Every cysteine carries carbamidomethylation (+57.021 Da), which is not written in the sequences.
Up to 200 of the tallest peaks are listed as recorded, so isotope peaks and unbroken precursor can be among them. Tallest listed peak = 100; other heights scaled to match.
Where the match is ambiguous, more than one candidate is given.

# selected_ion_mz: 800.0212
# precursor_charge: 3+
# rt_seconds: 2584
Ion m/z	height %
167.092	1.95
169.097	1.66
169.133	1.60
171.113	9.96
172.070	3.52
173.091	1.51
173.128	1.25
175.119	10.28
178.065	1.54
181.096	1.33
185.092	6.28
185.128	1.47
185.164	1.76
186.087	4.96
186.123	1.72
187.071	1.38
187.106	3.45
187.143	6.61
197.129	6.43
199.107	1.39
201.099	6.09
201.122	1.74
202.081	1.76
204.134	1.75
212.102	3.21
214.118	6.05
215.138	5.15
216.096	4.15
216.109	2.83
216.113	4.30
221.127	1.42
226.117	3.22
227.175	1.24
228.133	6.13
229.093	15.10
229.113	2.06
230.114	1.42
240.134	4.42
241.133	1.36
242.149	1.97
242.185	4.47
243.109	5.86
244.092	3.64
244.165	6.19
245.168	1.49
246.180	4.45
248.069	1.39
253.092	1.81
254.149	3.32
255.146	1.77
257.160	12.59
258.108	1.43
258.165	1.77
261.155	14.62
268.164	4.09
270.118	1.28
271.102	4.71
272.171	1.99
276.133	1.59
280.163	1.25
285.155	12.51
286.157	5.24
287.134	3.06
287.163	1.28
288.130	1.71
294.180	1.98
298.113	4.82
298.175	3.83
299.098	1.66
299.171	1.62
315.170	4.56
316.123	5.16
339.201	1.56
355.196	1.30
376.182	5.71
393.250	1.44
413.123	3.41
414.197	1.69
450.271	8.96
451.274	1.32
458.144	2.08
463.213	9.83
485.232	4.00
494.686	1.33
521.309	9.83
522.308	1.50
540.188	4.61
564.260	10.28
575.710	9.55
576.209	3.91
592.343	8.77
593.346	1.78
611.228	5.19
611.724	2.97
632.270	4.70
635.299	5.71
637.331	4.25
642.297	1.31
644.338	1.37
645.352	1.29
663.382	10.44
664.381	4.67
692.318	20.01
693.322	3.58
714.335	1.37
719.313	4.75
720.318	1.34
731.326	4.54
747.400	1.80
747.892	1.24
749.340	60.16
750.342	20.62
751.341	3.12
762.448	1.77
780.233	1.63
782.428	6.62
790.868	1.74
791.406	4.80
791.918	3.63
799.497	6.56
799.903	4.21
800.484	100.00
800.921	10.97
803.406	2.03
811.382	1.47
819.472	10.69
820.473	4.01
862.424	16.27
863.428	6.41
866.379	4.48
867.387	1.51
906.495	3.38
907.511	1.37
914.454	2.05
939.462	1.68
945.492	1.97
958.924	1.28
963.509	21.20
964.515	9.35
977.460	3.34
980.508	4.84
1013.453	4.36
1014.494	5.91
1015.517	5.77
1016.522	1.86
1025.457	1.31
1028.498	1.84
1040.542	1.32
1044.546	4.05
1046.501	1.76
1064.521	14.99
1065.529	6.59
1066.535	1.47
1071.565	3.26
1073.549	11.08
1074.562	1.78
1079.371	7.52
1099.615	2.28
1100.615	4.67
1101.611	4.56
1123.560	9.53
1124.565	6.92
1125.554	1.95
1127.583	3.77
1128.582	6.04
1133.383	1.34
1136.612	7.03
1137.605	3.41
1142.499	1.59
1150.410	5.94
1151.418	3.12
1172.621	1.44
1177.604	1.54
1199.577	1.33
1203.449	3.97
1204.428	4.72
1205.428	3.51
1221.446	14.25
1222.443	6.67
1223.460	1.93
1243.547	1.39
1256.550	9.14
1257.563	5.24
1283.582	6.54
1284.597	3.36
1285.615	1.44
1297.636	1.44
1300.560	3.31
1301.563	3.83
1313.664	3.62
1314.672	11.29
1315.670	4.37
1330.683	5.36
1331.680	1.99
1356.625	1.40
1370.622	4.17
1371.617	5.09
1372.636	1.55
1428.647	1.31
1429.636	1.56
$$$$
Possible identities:
1. AVENAM[+15.9949]DGCDAAITTLGGATSDGGK (confidence 0.99)
Calculated monoisotopic mass: 2397.0424 Da; Share of listed intensity explained: 30%; Bonds covered: 17 of 24; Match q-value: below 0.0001; Protein: NAD(P)-binding domain-containing protein (PHATRDRAFT_26382, B7FVE3); Location: 101-125; Organism: Phaeodactylum tricornutum; Order taken from the database: A1-V2, E3-N4, D7-D10, G24-K25
Interpreted peaks: 171.113 [b2]; 186.087 [internal-GGA]; 186.123 [y2-H2O]; 187.106 [y2-NH3]; 204.134 [y2]; 212.102 [internal-GAT-H2O]; 228.133 [internal-LGG]; 230.114 [internal-GAT]; 258.108 [internal-DAA]; 261.155 [y3]; 287.134 [internal-GGAT]; 299.171 [internal-LGGA]; 376.182 [y4]; 414.197 [b4]; 463.213 [y5]; 485.232 [b5]; 564.260 [y6]; 632.270 [b6]; 635.299 [y7]; 692.318 [y8]; 693.322 [y8 13C]; 731.326 [y9-H2O]; 749.340 [y9]; 750.342 [y9 13C]; 751.341 [y9 13C2]; 862.424 [y10]; 863.428 [y10 13C]; 1046.501 [y12-H2O]; 1064.521 [y12]; 1065.529 [y12 13C]; 1066.535 [y12 13C2]; 1079.371 [b10]; 1133.383 [b11-NH3]; 1150.410 [b11]; 1151.418 [b11 13C]; 1177.604 [y13]; 1204.428 [b12-NH3]; 1205.428 [b12-NH3 13C]; 1221.446 [b12]; 1222.443 [b12 13C]

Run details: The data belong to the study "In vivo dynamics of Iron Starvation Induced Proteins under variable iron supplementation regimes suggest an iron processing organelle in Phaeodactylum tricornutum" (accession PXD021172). organism=Phaeodactylum tricornutum. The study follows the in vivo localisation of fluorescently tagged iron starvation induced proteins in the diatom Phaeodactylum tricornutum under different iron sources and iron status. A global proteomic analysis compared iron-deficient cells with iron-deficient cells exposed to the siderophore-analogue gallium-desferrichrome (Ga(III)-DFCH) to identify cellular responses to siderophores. Experimental condition: material: cells. Enzymatic digestion was performed using trypsin. The instrument in this experiment was Q Exactive Plus.